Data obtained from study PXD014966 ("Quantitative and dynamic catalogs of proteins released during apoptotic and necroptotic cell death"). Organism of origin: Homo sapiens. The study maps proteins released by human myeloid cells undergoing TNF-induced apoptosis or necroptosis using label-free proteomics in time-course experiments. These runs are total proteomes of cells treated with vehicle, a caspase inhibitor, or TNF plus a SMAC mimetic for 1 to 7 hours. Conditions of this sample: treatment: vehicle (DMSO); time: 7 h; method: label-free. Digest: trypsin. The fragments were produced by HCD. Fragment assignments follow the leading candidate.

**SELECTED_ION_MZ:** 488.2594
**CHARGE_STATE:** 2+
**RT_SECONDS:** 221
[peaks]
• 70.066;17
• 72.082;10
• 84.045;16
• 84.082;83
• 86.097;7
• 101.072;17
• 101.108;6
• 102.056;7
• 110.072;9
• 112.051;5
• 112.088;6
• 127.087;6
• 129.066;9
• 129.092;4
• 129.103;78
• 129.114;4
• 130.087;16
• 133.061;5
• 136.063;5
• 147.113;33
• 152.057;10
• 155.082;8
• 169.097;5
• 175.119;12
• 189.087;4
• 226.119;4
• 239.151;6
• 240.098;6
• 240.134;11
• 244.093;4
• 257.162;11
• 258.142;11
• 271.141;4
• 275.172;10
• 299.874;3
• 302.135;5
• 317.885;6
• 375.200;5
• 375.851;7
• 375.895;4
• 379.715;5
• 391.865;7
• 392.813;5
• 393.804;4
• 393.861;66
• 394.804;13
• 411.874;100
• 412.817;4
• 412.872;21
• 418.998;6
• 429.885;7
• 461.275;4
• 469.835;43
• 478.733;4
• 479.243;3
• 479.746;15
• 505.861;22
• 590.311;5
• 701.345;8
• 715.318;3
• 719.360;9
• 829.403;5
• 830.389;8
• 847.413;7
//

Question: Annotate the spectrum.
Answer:
147.113 → y1
275.172 → y2
461.275 → y4
590.311 → y5
719.360 → y6
847.413 → y7
257.162 → b2
701.345 → b6
829.403 → b7
129.103 → y1-H2O
130.087 → y1-NH3
258.142 → y2-NH3
830.389 → y7-NH3
239.151 → b2-H2O
240.134 → b2-NH3
101.108 → a1
479.746 → precursor-NH3^2
72.082 → Imm-V
84.045 → Imm-E-H2O
84.082 → Imm-K-NH3
101.072 → Imm-Q
102.056 → Imm-E

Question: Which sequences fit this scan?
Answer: KQEESVQK, probability 0.99